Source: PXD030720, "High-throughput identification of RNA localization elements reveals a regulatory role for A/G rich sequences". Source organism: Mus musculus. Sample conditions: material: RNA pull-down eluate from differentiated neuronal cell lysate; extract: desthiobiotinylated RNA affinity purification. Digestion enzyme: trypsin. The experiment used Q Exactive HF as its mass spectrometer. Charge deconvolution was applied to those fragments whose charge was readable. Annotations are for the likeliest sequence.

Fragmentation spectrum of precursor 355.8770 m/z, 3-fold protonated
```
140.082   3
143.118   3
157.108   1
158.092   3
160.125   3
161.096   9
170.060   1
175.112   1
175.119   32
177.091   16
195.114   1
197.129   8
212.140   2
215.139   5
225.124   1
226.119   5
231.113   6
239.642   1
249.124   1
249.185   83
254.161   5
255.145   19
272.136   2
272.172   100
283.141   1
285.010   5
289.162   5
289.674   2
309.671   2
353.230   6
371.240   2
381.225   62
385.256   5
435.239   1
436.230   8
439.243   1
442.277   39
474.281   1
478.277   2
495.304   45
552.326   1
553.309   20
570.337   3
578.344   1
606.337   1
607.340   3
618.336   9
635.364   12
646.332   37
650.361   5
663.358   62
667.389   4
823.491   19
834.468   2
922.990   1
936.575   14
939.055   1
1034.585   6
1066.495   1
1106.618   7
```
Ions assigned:
| m/z | ion |
|---|---|
| 157.108 | y1-H2O |
| 158.092 | y1-NH3 |
| 175.119 | y1 |
| 215.139 | a2 |
| 225.124 | b2-H2O |
| 226.119 | internal PQ |
| 239.642 | b4-H2O²⁺ |
| 254.161 | y2-H2O |
| 255.145 | y2-NH3 |
| 272.172 | y2 |
| 283.141 | internal PQG |
| 371.240 | a3 |
| 381.225 | b3-H2O |
| 385.256 | y3 |
| 439.243 | internal RPQG |
| 442.277 | y4 |
| 478.277 | b4-H2O |
| 495.304 | internal LRPQ |
| 553.309 | y5-NH3 |
| 570.337 | y5 |
| 606.337 | b5-H2O |
| 650.361 | y6-NH3 |
| 663.358 | b6-H2O |
| 667.389 | y6 |
| 823.491 | y7 |
| 936.575 | y8 |
Peptide candidates:
#1 ELRPQGLPR (prob. 0.99)
Modifications: none; Molecular formula: C46H80N16O13; Calculated mass: 1064.6091 Da; Precursor mass error: +0.1 ppm; Matched intensity: 65%; Measured neutral mass: 1064.609 Da